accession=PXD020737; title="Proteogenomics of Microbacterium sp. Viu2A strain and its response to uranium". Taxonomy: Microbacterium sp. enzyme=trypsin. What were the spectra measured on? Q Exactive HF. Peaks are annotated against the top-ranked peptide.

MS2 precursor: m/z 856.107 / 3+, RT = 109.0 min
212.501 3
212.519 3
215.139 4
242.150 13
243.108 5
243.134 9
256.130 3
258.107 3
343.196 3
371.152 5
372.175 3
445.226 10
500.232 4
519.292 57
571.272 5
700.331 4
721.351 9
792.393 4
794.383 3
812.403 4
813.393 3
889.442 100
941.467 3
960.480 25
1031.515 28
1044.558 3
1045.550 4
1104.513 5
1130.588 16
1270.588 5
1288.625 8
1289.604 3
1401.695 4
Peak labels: 889.442 y(8); 445.226 y(8)^2+; 1045.550 y(9) +R
Best candidate: FLAEM(+15.99)GTTGRGTGILRETTPNATR - 0.45